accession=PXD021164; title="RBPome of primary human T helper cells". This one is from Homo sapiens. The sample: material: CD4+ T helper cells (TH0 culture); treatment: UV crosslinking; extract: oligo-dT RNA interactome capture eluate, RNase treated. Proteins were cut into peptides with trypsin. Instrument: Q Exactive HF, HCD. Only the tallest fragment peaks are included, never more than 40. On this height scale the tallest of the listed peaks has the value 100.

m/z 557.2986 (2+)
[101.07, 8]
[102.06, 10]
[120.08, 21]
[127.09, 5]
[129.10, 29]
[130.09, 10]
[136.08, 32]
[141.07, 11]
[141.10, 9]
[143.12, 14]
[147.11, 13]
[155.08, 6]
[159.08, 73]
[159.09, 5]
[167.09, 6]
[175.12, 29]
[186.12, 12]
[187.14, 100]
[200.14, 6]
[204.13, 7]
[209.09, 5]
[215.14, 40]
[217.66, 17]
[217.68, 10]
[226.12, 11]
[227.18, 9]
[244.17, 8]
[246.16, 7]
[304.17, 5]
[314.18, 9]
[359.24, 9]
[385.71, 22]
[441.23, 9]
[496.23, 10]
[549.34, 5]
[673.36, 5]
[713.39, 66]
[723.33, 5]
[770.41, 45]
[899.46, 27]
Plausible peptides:
  TLEPQE[+57.0215]LAR [70%]
Observed mass: 1112.583 Da
Peak assignments: 187.14 a2, 770.41 y6, 215.14 b2, 175.12 y1, 899.46 y7, 385.71 y6(2+), 226.12 internal PQ, 102.06 Imm-E, 359.24 y3, 441.23 b4, 101.07 Imm-Q, 246.16 y2, 673.36 y5